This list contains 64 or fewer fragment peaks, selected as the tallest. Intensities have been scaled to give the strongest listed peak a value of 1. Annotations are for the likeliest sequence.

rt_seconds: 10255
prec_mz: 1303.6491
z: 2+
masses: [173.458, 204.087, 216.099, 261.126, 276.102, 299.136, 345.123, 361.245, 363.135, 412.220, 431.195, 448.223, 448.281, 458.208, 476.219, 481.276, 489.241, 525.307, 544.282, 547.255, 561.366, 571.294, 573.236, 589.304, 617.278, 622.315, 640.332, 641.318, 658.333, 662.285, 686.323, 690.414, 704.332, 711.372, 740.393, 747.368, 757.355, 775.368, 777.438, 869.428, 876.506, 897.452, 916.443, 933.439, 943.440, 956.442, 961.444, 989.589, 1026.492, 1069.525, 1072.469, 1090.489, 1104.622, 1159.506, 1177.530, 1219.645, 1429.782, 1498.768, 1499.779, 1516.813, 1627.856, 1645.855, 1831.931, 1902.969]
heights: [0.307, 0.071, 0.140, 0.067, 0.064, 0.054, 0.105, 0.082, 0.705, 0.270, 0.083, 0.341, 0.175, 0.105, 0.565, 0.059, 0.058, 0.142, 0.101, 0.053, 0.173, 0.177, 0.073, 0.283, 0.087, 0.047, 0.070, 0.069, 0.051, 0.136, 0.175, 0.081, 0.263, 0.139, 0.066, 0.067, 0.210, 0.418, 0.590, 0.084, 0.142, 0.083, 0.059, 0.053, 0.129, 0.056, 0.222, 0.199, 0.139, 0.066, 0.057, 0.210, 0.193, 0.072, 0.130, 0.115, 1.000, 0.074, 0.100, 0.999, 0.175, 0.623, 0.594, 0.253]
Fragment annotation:
| m/z | ion |
|---|---|
| 361.245 | y3 +TIK |
| 448.281 | y4 +S |
| 561.366 | y5 +L |
| 690.414 | y6 +E |
| 777.438 | y7 +S |
| 876.506 | y8 +V |
| 989.589 | y9 +L |
| 1104.622 | y10 +D |
| 1219.645 | y11 +D |
| 1429.782 | y13 +PL |
| 1516.813 | y14 +S |
| 1645.855 | y15 +E |
| 1831.931 | y16 +W |
| 1902.969 | y17 +A |
| 216.099 | b3 +SGA |
| 363.135 | b4 +M(ox) |
| 476.219 | b5 +I |
| 589.304 | b6 +L |
| 704.332 | b7 +D |
| 775.368 | b8 +A |
| 961.444 | b9 +W |
| 1090.489 | b10 +E |
| 1177.530 | b11 +S |
| 1499.779 | y14-NH3 |
| 1627.856 | y15-H2O |
| 299.136 | b4-CH4SO |
| 345.123 | b4-H2O |
| 412.220 | b5-CH4SO |
| 458.208 | b5-H2O |
| 525.307 | b6-CH4SO |
| 571.294 | b6-H2O |
| 640.332 | b7-CH4SO |
| 686.323 | b7-H2O |
| 711.372 | b8-CH4SO |
| 757.355 | b8-H2O |
| 897.452 | b9-CH4SO |
| 943.440 | b9-H2O |
| 1026.492 | b10-CH4SO |
| 1072.469 | b10-H2O |
| 1159.506 | b11-H2O |
| 448.223 | a5 |
| 747.368 | a8 |
| 261.126 | internal M(ox)I |
| 276.102 | internal GAM(ox) |
| 489.241 | internal M(ox)ILD |
Potential peptides:
* SGAM(ox)ILDAWESPLDDLVSELSTIK | 99%
Precursor error: +0.1 ppm
Matched intensity: 87%
Backbone bonds with an ion: 18 of 23
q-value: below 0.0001
Precursor neutral mass: 2605.284 Da
Order not fixed by the main ion series: S1-A3, P12-L13, T22-K24

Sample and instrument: The sample originates from Mus musculus. Sample details: material: placental extracellular vesicles; time: embryonic day 10.5; extract: size exclusion chromatography EVs, gel band. Digested with trypsin. Instrument of acquisition: Orbitrap Fusion.